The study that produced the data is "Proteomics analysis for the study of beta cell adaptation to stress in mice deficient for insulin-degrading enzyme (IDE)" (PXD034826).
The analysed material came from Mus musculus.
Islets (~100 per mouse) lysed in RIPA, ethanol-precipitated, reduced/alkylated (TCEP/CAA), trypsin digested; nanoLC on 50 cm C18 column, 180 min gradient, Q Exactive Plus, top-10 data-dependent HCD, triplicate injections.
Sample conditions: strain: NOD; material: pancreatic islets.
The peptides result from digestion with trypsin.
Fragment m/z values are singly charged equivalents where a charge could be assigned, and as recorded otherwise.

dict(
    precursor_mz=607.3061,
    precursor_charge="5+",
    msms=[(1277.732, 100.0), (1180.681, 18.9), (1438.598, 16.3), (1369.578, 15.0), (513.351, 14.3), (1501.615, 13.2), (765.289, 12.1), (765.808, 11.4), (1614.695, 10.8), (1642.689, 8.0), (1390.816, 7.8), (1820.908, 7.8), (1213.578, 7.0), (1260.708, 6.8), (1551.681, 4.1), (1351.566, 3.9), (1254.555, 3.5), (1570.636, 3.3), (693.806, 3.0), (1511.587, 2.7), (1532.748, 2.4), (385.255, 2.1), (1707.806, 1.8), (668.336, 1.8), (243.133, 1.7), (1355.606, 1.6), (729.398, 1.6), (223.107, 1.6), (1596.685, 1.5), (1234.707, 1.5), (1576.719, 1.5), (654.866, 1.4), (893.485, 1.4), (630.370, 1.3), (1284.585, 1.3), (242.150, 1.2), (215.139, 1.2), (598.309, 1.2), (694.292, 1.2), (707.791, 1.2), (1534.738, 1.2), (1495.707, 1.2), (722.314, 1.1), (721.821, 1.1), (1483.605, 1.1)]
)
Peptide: DGSASGTTLLEALDC[+57.0215]ILPPTRPTDKPLR with a calcium ion in place of two protons (+37.947 Da); the site is not settled
Chance of being right: 40%
Competing matches: another sequence or form [60%]
Peak annotations: 1277.732 = y11+; 1180.681 = y10+; 1369.578 = b14+; 513.351 = y4+; 1614.695 = a16+; 1642.689 = b16+; 1390.816 = y12+; 1260.708 = y11-NH3+; 1351.566 = b14-H2O+; 1254.555 = b13+; 1511.587 = b15-H2O+; 385.255 = y3+; 668.336 = internal PTRPTD; 630.370 = y11-H2O++; 215.139 = internal TL